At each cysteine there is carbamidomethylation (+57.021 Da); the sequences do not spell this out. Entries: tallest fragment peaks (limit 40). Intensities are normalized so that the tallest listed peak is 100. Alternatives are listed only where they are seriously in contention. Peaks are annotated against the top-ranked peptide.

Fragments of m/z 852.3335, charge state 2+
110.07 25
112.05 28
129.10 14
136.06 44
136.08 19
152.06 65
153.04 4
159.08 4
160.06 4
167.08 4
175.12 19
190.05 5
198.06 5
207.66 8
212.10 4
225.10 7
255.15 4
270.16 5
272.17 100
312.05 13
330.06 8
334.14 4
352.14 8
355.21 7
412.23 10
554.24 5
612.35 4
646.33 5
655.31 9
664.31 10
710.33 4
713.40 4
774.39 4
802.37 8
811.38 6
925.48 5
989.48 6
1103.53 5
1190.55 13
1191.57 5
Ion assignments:
y(1)	175.12
y(2)	272.17
y(2)-NH3	255.15
y(4)-H3PO4	412.23
y(6)-H3PO4	646.33
y(7)-H3PO4	774.39
y(9)-H3PO4	989.48
y(10)-H3PO4	1103.53
y(11)-H3PO4	1190.55
y(12)-H3PO4^2	664.31
b(3)-CH4SO	352.14
H immonium	110.07
y(11)-H3PO4 13C	1191.57
Shortlist: {"M[+15.9949]MHSNSQQSFAS[+79.9663]PR": 0.55, "MM[+15.9949]HSNSQQSFAS[+79.9663]PR": 0.40}
Positional isomers that this scan does not fully resolve.
Precursor neutral mass: 1702.652 Da

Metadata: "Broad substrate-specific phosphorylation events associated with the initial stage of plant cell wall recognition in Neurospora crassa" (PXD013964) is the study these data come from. The biological source of the sample is Neurospora crassa. Experimental condition: strain: FGSC 2489; genotype: wild type; medium: Vogel's salts, pre-grown on 2% sucrose; treatment: cellobiose; dose: 0.5%; time: 2 minute; extract: IMAC phosphopeptide enrichment. Spectra were acquired on Q Exactive.